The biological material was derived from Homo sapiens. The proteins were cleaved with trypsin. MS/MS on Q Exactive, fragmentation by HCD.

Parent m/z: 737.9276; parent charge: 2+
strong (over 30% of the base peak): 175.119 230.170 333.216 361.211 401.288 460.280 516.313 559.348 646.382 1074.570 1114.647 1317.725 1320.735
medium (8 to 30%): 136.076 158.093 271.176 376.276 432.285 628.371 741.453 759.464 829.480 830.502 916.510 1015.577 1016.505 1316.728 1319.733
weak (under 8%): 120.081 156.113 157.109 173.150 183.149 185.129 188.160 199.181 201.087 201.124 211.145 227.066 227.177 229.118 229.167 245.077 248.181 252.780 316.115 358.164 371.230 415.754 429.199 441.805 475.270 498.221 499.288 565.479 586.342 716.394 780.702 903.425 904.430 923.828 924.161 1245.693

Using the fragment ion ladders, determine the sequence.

Precursor: m/z 737.9276; charge: 2+; neutral mass: 1473.841 Da.

We read the y series from the C-terminus, starting from water plus a proton (19.018):
y1 175.119: +156.101 = R
y3 401.288: +226.169 = a gap consistent with L/I + L/I
y4 516.313: +115.025 = D
y6 716.394: +200.081 = a gap consistent with A + E
y7 829.480: +113.086 = L/I
y8 916.510: +87.030 = S
y9 1015.577: +99.067 = V
y10 1114.647: +99.070 = V
What is left from the last y ion to MH+: 360.20 = M with the terminal +229.16

Starting from a proton (1.007), the b series reads from the N-terminus:
b1 361.211: +360.204 = M with the terminal +229.16
b2 460.280: +99.069 = V
b3 559.348: +99.068 = V
b4 646.382: +87.034 = S
b5 759.464: +113.082 = L/I
b6 830.502: +71.038 = A
b8 1074.570: +244.068 = a gap consistent with D + E
Beyond the last b ion, up to the whole peptide (MH+, less water): 382.27 = a stretch of undetermined residues

Joining the ladders at b 830.502 and y 516.313: 129.04 = E

Partial sequence: [TMT6plex]-MVVSLAED<gap 226.169>R. L stands for leucine or isoleucine, which have the same mass.

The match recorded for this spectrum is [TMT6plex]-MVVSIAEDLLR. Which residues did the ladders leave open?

226.169 = LL (calculated 226.168)
Calculated mass 1473.843 Da; observed 1473.841 Da.

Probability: 0.99
Peaks accounted for:
  157.109 y1-H2O
  158.093 y1-NH3
  175.119 y1
  185.129 int(IA)
  199.181 int(LL-CO)
  201.087 int(AE)
  201.124 int(SI)
  227.066 int(ED-H2O)
  227.177 int(LL)
  229.118 int(DL)
  230.170 intact tag
  245.077 int(ED)
  271.176 y2-NH3
  316.115 int(AED)
  333.216 a1
  358.164 int(EDL)
  361.211 b1
  371.230 int(VSIA)
  401.288 y3
  429.199 int(IAED)
  432.285 a2
  460.280 b2
  499.288 y4-NH3
  516.313 y4
  559.348 b3
  628.371 b4-H2O
  646.382 b4
  716.394 y6
  741.453 b5-H2O
  759.464 b5
  829.480 y7
  830.502 b6
  916.510 y8
  1015.577 y9
  1074.570 b8
  1114.647 y10